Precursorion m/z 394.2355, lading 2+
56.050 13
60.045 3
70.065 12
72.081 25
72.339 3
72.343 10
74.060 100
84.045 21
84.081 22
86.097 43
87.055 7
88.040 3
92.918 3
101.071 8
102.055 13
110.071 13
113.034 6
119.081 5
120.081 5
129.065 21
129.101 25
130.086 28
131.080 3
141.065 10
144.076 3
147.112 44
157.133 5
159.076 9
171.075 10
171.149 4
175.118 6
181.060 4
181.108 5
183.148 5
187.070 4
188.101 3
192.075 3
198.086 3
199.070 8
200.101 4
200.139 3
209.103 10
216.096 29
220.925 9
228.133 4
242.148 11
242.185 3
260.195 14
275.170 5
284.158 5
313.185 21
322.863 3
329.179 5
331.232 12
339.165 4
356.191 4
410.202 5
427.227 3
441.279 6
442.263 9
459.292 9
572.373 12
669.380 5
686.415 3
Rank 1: TNLQAIK - near certain, 99%
Modifications: none | Elemental formula: C34H62N10O11 | Organism: Nitrospira moscoviensis | Precursor neutral mass: 786.456 Da
Fragment annotation:
74.060: a1
84.045: immonium Q-NH3
84.081: immonium K-NH3
86.097: immonium L/I
87.055: immonium N
101.071: immonium Q
129.101: y1-H2O
130.086: y1-NH3
147.112: y1
188.101: a2
198.086: b2-H2O
199.070: b2-NH3
200.101: internal QA
200.139: internal NL-CO
216.096: b2
228.133: internal NL
242.148: internal LQ
242.185: y2-H2O
260.195: y2
313.185: internal LQA
329.179: b3
331.232: y3
356.191: internal NLQ
427.227: internal NLQA
441.279: y4-H2O
442.263: y4-NH3
459.292: y4
572.373: y5
686.415: y6

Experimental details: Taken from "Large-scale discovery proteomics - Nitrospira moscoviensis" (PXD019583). Organism of origin: Nitrospira moscoviensis. Conditions of this sample: run type: fraction series; strain: M-1; genome: NZ_CP011801.1; material: cells; medium: NOB mineral salts medium with nitrite; setting: membrane bioreactor, steady state; extract: soluble protein fraction, high pH reversed-phase fractionated; fraction: high pH fraction 2. Protein cleavage by trypsin. Instrument for these spectra: Q Exactive.